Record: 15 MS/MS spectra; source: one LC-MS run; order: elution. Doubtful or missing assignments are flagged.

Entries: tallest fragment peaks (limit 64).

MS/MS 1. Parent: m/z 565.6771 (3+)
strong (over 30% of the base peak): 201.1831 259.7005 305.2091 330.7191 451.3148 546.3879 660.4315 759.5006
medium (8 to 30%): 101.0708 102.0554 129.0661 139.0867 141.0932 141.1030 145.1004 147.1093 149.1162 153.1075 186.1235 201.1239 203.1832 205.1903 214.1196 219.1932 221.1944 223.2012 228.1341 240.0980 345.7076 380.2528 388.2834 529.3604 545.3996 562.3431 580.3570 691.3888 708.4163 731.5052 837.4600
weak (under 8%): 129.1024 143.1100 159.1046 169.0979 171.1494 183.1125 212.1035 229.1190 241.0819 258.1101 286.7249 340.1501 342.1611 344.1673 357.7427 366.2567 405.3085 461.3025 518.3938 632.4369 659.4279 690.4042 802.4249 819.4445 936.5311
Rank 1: K[iTRAQ8plex]LNVVEQEK[iTRAQ8plex]
Chance of being right: 95%
Other possibilities: none close
Monoisotopic mass: 1694.0188 Da
Peak labels: 451.3148 y1; 580.3570 y2; 708.4163 y3; 837.4600 y4; 936.5311 y5; 546.3879 b2; 660.4315 b3; 330.7191 b3^2; 759.5006 b4; 380.2528 b4^2; 562.3431 y2-18; 690.4042 y3-18; 691.3888 y3-17; 345.7076 y3-18^2; 819.4445 y4-18; 529.3604 b2-17; 405.3085 a1; 518.3938 a2; 632.4369 a3; 731.5052 a4; 186.1235 internal-NV-28; 201.1239 internal-VE-28; 214.1196 internal-NV; 228.1341 internal-LN; 229.1190 internal-VE; 101.0708 immonium Q; 102.0554 immonium E; 305.2091 tag ion

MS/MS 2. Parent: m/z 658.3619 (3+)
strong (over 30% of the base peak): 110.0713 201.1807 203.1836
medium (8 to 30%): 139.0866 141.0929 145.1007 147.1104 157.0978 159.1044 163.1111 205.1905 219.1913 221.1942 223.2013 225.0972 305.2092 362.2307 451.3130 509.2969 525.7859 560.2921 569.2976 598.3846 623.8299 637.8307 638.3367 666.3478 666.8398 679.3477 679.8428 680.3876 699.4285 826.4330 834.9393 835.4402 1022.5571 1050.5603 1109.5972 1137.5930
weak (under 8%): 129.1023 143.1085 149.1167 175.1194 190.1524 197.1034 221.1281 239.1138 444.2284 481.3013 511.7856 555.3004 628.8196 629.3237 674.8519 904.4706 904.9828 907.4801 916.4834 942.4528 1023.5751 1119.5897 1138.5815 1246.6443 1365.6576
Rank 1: [iTRAQ8plex]-GFGR[Methyl]GGAESHTFK[iTRAQ8plex]
Chance of being right: 50%
Other possibilities: [iTRAQ8plex]-GFGRGGAE[Methyl]SHTFK[iTRAQ8plex] 35%
Peak labels (first sequence): 451.3130 y1; 598.3846 y2; 699.4285 y3; 362.2307 b1; 509.2969 b2; 1050.5603 b8; 525.7859 b8^2; 1137.5930 b9; 569.2976 b9^2; 637.8307 b10^2; 1119.5897 b9-18; 560.2921 b9-18^2; 628.8196 b10-18^2; 629.3237 b10-17^2; 679.3477 b11-18^2; 679.8428 b11-17^2; 481.3013 a2; 1022.5571 a8; 1109.5972 a9; 110.0713 immonium H; 305.2092 tag ion; 638.3367 b10^2 13C

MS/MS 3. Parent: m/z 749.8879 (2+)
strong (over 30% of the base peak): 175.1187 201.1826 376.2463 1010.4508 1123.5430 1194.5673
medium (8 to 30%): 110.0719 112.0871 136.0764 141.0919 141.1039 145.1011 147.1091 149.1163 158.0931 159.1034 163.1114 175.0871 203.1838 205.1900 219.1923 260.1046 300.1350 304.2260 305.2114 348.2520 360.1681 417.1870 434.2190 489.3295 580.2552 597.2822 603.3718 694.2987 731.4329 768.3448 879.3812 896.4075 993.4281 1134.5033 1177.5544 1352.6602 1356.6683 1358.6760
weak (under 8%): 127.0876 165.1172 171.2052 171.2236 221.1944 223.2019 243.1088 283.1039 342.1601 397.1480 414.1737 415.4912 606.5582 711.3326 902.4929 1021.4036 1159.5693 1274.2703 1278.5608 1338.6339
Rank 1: [iTRAQ8plex]-AINQGNYGW[Oxidation]R
Chance of being right: 75%
Other possibilities: none close
Peak labels: 175.1187 y1; 434.2190 y3; 597.2822 y4; 711.3326 y5; 768.3448 y6; 896.4075 y7; 1010.4508 y8; 1123.5430 y9; 376.2463 b1; 489.3295 b2; 603.3718 b3; 731.4329 b4; 902.4929 b6; 158.0931 y1-17; 360.1681 y2-17; 417.1870 y3-17; 580.2552 y4-17; 694.2987 y5-17; 879.3812 y7-17; 993.4281 y8-17; 348.2520 a1; 243.1088 internal-NQ; 260.1046 internal-GW[Oxidation]; 414.1737 internal-NQGN; 112.0871 immonium R-17; 136.0764 immonium Y; 305.2114 tag ion

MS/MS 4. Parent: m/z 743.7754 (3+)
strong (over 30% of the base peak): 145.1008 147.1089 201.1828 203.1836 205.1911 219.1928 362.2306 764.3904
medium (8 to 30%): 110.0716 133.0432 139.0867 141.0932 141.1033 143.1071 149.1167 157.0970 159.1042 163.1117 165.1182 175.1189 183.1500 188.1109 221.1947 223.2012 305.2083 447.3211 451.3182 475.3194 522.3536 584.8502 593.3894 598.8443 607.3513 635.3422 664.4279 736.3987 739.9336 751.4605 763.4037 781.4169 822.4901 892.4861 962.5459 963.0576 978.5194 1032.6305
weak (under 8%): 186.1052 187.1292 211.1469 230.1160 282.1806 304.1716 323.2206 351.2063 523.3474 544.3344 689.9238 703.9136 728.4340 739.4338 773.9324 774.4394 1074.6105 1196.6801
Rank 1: [iTRAQ8plex]-GLC[Carbamidomethyl]EK[iTRAQ8plex]PLASAAAK[iTRAQ8plex] isolated at M+1
Chance of being right: 99%
Other possibilities: none close
Monoisotopic mass: 2227.3127 Da
Peak labels: 451.3182 y1; 522.3536 y2; 593.3894 y3; 664.4279 y4; 751.4605 y5; 822.4901 y6; 1032.6305 y8; 362.2306 b1; 475.3194 b2; 635.3422 b3; 764.3904 b4; 1196.6801 b5; 598.8443 b5^2; 703.9136 b7^2; 739.4338 b8^2; 773.9324 b9-18^2; 774.4394 b9-17^2; 447.3211 a2; 607.3513 a3; 282.1806 internal-PLA; 133.0432 immonium C(cam); 305.2083 tag ion; 739.9336 b8^2 13C

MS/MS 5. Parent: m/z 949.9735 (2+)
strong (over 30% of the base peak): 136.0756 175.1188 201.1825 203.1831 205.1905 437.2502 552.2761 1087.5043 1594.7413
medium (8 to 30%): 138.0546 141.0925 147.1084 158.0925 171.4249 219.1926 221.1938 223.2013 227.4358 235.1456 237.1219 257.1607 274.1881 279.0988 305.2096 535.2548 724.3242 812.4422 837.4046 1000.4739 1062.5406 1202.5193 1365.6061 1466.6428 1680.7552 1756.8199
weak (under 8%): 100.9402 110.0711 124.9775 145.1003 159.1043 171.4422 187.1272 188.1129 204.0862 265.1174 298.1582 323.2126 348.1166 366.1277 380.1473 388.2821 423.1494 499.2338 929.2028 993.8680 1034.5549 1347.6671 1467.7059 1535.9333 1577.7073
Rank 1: [iTRAQ8plex]-KTYDSYLGDDYVR
Chance of being right: 98%
Other possibilities: none close
Monoisotopic mass: 1897.9365 Da
Peak labels: 175.1188 y1; 274.1881 y2; 437.2502 y3; 552.2761 y4; 724.3242 y6; 837.4046 y7; 1000.4739 y8; 1087.5043 y9; 1202.5193 y10; 1365.6061 y11; 1466.6428 y12; 812.4422 b4; 1062.5406 b6; 1347.6671 b9; 158.0925 y1-17; 257.1607 y2-17; 535.2548 y4-17; 237.1219 internal-TY-28; 265.1174 internal-TY; 279.0988 internal-YD; 348.1166 internal-YDS-18; 366.1277 internal-YDS; 380.1473 internal-TYD; 136.0756 immonium Y; 305.2096 tag ion

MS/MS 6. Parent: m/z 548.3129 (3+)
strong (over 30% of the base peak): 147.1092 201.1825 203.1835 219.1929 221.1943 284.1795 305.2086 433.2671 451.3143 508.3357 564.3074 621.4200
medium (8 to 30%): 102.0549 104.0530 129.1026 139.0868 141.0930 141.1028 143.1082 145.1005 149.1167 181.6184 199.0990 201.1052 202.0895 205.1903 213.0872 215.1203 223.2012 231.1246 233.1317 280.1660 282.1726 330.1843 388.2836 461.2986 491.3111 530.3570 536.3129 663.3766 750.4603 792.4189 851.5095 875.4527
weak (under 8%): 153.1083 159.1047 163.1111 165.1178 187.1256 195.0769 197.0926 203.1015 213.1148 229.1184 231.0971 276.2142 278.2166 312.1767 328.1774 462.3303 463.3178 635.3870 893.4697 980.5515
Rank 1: unknown

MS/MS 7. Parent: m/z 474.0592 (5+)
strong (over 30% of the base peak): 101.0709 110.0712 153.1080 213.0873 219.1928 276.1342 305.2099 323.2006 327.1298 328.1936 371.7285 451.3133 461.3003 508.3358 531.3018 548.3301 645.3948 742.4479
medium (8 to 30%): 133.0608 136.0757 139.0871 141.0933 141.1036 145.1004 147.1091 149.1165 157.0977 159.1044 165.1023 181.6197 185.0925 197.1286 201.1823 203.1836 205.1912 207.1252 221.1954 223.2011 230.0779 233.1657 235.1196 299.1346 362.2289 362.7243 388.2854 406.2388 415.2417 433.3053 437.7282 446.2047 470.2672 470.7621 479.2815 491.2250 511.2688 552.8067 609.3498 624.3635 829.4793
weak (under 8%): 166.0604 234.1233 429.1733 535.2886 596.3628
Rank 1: DK[iTRAQ8plex]PDNFQLFQSPHGK[iTRAQ8plex]
Chance of being right: 99%
Other possibilities: none close
Monoisotopic mass: 2365.2640 Da
Peak labels: 451.3133 y1; 508.3358 y2; 742.4479 y4; 371.7285 y4^2; 829.4793 y5; 415.2417 y5^2; 479.2815 y6^2; 552.8067 y7^2; 609.3498 y8^2; 548.3301 b2; 645.3948 b3; 323.2006 b3^2; 437.7282 b5^2; 511.2688 b6^2; 433.3053 y1-18; 406.2388 y5-18^2; 470.2672 y6-18^2; 470.7621 y6-17^2; 531.3018 b2-17; 327.1298 internal-PDN; 101.0709 immonium Q; 110.0712 immonium H; 305.2099 tag ion

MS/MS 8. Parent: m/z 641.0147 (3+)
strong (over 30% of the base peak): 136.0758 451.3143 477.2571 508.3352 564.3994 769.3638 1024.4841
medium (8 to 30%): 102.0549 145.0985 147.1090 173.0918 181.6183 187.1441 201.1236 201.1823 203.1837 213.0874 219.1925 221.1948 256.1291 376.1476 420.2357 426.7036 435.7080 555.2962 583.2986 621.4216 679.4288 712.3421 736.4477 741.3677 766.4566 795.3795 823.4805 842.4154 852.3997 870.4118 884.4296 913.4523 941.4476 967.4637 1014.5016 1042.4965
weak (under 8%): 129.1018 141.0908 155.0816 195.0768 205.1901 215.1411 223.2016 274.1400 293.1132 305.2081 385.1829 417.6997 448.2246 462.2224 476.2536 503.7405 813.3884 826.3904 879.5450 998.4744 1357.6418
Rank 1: [iTRAQ8plex]-DYE[Carbamidomethyl]TATLSDIK[iTRAQ8plex]
Chance of being right: 65%
Other possibilities: [iTRAQ8plex]-D[Carbamidomethyl]YETATLSDIK[iTRAQ8plex] 10%
Peak labels (first sequence): 451.3143 y1; 564.3994 y2; 679.4288 y3; 766.4566 y4; 879.5450 y5; 420.2357 b1; 583.2986 b2; 769.3638 b3; 870.4118 b4; 941.4476 b5; 1042.4965 b6; 1357.6418 b9; 852.3997 b4-18; 1024.4841 b6-18; 741.3677 a3; 842.4154 a4; 913.4523 a5; 1014.5016 a6; 256.1291 internal-TAT-18; 274.1400 internal-TAT; 136.0758 immonium Y

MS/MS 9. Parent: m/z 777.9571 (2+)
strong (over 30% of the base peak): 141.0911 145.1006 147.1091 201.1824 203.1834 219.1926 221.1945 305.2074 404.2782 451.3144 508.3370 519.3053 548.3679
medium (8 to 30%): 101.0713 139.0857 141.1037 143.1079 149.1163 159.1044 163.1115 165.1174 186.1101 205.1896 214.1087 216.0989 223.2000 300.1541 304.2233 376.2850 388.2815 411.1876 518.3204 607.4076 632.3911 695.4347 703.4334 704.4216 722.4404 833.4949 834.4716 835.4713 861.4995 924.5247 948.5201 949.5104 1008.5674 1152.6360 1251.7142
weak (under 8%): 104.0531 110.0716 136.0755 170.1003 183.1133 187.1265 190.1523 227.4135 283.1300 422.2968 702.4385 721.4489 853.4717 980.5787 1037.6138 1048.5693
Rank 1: [iTRAQ8plex]-VN[Deamidated]LAMNVGK[iTRAQ8plex]
Chance of being right: 98%
Other possibilities: none close
Monoisotopic mass: 1553.9061 Da
Peak labels: 451.3144 y1; 508.3370 y2; 607.4076 y3; 721.4489 y4; 404.2782 b1; 519.3053 b2; 632.3911 b3; 703.4334 b4; 834.4716 b5; 948.5201 b6; 704.4216 y4-17; 835.4713 y5-17; 376.2850 a1; 300.1541 internal-N[Deamidated]LA; 104.0531 immonium M

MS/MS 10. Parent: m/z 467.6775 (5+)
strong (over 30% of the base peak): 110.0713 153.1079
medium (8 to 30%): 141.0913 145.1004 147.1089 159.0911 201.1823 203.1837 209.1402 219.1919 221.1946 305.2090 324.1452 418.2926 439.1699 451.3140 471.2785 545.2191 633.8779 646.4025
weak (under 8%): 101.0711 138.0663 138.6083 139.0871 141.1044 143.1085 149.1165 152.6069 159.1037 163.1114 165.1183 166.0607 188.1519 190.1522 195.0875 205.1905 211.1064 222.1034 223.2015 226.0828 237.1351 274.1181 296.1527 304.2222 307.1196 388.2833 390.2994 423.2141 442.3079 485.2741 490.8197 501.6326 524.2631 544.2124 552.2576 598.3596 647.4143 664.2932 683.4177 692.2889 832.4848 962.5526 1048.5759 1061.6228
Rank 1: [iTRAQ8plex]-ILDWHVANTD[Dehydrated]K[iTRAQ8plex]K[iTRAQ8plex]
Chance of being right: 65%
Other possibilities: [iTRAQ8plex]-ILDWHVANT[Dehydrated]DK[iTRAQ8plex]K[iTRAQ8plex] 20%
Peak labels (first sequence): 451.3140 y1; 442.3079 y2^2; 490.8197 y3^2; 598.3596 y5^2; 633.8779 y6^2; 683.4177 y7^2; 501.6326 y8^3; 418.2926 b1; 646.4025 b3; 832.4848 b4; 485.2741 b5^2; 390.2994 a1; 423.2141 internal-WHV; 439.1699 internal-DWH; 110.0713 immonium H; 159.0911 immonium W; 305.2090 tag ion

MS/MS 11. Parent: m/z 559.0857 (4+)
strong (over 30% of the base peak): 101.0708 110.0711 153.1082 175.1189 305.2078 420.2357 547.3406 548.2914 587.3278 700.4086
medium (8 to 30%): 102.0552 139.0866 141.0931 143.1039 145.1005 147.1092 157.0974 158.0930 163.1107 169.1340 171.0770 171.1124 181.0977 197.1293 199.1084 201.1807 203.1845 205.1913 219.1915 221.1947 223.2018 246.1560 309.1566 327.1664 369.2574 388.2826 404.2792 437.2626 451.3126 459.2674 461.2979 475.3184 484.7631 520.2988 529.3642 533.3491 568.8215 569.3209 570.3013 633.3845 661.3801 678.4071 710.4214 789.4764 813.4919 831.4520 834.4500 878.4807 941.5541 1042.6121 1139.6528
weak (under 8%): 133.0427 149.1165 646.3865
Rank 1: [iTRAQ8plex]-DQLK[iTRAQ8plex]PTQLLQNVAR isolated at M+1
Chance of being right: 99%
Other possibilities: none close
Monoisotopic mass: 2231.3211 Da
Peak labels: 175.1189 y1; 246.1560 y2; 459.2674 y4; 587.3278 y5; 700.4086 y6; 813.4919 y7; 941.5541 y8; 1042.6121 y9; 1139.6528 y10; 420.2357 b1; 548.2914 b2; 661.3801 b3; 547.3406 b4^2; 646.3865 b6^2; 710.4214 b7^2; 158.0930 y1-17; 570.3013 y5-17; 520.2988 a2; 633.3845 a3; 171.1124 internal-VA; 181.0977 internal-PT-18; 199.1084 internal-PT; 309.1566 internal-PTQ-18; 327.1664 internal-PTQ; 101.0708 immonium Q

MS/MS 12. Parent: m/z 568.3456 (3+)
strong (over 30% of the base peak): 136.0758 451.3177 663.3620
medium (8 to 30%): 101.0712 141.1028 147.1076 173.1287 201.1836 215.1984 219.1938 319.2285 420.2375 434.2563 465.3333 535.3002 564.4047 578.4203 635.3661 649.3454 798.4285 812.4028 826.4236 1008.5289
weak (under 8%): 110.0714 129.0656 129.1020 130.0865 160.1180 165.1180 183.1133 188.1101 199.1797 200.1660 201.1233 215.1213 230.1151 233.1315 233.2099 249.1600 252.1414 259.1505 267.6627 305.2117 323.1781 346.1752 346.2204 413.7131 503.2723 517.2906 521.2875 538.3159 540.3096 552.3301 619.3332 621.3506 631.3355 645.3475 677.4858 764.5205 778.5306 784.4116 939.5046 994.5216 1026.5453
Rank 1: no reliable match

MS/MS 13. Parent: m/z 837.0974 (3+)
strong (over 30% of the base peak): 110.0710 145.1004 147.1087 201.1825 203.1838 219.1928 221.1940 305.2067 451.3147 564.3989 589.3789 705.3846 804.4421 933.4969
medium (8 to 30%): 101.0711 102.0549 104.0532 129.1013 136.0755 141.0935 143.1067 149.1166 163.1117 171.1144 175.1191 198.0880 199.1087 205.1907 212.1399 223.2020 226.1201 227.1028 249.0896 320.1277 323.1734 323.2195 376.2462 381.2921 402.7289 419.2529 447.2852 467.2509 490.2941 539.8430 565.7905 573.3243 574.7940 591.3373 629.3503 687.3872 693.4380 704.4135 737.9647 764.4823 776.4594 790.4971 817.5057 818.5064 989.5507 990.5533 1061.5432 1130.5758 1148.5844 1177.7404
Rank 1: [iTRAQ8plex]-NATNVEQSFMTM[Oxidation]AAEIK[iTRAQ8plex]
Chance of being right: 70%
Other possibilities: [iTRAQ8plex]-NATNVEQSFM[Oxidation]TMAAEIK[iTRAQ8plex] 25%
Peak labels (first sequence): 451.3147 y1; 564.3989 y2; 693.4380 y3; 764.4823 y4; 419.2529 b1; 490.2941 b2; 591.3373 b3; 705.3846 b4; 804.4421 b5; 933.4969 b6; 1061.5432 b7; 1148.5844 b8; 817.5057 y5-18; 818.5064 y5-17; 573.3243 b3-18; 1130.5758 b8-18; 320.1277 internal-TM[Oxidation]A; 101.0711 immonium Q; 102.0549 immonium E; 104.0532 immonium M

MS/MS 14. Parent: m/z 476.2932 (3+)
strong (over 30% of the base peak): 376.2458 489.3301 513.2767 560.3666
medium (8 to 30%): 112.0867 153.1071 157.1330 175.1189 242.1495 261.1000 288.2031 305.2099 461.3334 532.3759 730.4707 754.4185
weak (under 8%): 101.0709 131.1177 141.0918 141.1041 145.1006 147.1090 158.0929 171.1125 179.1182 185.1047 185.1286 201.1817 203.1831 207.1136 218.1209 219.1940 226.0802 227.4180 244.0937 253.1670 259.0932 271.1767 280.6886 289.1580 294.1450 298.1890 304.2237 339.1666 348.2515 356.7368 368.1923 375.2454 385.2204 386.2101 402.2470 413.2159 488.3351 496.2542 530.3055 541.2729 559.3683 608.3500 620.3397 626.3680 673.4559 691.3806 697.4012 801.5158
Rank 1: unidentified

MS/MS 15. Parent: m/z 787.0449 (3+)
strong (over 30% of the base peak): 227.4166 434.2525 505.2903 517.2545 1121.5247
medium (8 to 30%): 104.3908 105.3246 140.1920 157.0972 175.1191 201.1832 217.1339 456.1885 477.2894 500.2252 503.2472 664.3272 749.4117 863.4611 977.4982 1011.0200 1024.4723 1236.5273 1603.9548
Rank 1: [iTRAQ8plex]-EAPFNNFNPSC[Carbamidomethyl]LFPAC[Propionamide]R
Chance of being right: 70%
Other possibilities: none close
Peak labels: 175.1191 y1; 517.2545 y4; 664.3272 y5; 1024.4723 y8; 1121.5247 y9; 434.2525 b1; 505.2903 b2; 749.4117 b4; 863.4611 b5; 977.4982 b6; 500.2252 y4-17

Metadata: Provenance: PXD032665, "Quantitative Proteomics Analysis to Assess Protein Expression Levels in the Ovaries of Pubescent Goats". Sampled organism(s): Capra hircus. The study compares ovarian protein abundance between prepubertal and pubertal goats of an indigenous breed to find proteins linked to puberty onset. Left ovaries from three prepubertal and three pubertal goats were labelled with iTRAQ, pooled and analysed together by LC-MS/MS. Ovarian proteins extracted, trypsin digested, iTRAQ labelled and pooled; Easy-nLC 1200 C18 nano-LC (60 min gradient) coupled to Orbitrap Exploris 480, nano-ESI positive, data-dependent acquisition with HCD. The protease here was trypsin.